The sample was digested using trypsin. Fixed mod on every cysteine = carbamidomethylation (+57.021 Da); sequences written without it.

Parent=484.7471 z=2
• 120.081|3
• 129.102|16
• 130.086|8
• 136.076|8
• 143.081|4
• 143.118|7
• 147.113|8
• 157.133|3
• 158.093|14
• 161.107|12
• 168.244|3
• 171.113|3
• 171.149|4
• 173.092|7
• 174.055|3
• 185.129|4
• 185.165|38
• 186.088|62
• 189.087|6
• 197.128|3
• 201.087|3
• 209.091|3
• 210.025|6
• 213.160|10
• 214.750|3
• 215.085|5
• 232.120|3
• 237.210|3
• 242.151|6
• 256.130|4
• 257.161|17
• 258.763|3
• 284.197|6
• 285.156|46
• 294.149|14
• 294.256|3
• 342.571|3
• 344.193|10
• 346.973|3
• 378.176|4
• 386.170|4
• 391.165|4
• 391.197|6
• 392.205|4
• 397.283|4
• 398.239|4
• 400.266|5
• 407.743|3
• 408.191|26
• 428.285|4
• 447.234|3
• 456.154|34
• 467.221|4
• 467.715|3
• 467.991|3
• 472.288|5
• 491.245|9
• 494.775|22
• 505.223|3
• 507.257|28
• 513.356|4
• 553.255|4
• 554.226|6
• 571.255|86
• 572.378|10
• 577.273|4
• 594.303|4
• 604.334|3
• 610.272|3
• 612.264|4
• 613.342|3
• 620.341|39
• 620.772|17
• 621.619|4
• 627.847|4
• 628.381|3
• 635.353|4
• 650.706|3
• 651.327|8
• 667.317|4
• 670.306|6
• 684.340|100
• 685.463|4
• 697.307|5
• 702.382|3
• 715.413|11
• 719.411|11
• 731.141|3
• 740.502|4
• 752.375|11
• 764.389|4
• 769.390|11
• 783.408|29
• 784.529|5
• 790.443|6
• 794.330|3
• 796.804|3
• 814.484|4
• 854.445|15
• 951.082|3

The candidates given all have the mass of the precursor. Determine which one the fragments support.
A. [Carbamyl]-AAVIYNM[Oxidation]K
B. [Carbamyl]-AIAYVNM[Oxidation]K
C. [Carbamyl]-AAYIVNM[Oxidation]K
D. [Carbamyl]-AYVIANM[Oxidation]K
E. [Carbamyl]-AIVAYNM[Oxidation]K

The answer is A.

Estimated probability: 0.90
Peak annotations: 147.113 = y(1), 294.149 = y(2), 408.191 = y(3), 571.255 = y(4), 684.340 = y(5), 783.408 = y(6), 392.205 = y(6)^2+, 854.445 = y(7), 186.088 = b(2), 285.156 = b(3), 398.239 = b(4), 129.102 = y(1)-H2O, 130.086 = y(1)-NH3, 344.193 = y(3)-CH4SO, 391.165 = y(3)-NH3, 507.257 = y(4)-CH4SO, 554.226 = y(4)-NH3, 620.341 = y(5)-CH4SO, 667.317 = y(5)-NH3, 719.411 = y(6)-CH4SO, 790.443 = y(7)-CH4SO, 158.093 = a(2), 257.161 = a(3), 143.118 = internal AV-CO, 171.113 = internal AV, 185.165 = internal VI-CO, 213.160 = internal VI, 284.197 = internal AVI, 391.197 = internal IYN, 136.076 = imm. Y